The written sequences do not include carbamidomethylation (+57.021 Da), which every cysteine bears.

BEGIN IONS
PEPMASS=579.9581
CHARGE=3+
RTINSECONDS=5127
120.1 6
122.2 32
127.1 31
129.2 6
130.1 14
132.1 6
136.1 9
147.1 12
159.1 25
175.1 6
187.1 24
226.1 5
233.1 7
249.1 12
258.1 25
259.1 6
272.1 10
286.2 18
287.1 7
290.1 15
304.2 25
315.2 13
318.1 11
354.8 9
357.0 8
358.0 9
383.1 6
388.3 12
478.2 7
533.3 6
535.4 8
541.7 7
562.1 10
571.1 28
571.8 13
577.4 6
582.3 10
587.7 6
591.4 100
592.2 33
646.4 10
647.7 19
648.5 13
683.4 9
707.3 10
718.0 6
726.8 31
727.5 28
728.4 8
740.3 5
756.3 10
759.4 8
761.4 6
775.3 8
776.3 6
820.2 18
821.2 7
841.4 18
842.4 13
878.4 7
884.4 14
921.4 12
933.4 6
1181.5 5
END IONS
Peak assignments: 175.1 = y1 | 304.2 = y2 | 707.3 = y5 | 921.4 = y7 | 1181.5 = y9 | 591.4 = y9²⁺ | 647.7 = y10²⁺ | 683.4 = y11²⁺ | 726.8 = y12²⁺ | 286.2 = b2 | 582.3 = y9-H2O²⁺ | 258.1 = a2 | 820.2 = y13²⁺ or y6 | 136.1 = Y immonium | 159.1 = W immonium
Hits:
#1 VWSALPYTICKDER (confidence 99%)
Elemental formula: C78H120N20O23S
Calculated monoisotopic mass: 1736.8556 Da
Bonds covered: 8 of 13
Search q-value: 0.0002
Protein: Glypican-6 (Gpc6, Q9R087)
Position in protein: 398-411
Species: Mus musculus

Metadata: The sample material stems from Mus musculus. Conditions of this sample: material: foetal testis; time: embryonic day 16.5; genotype: Spocd1 HA-tagged (Spocd1HA/+); treatment: benzonase; extract: anti-HA immunoprecipitation. The enzyme used for digestion was trypsin. Mass spectrometer Orbitrap Fusion Lumos, fragmentation HCD. MS2 resolution: low (0.5 m/z tolerance).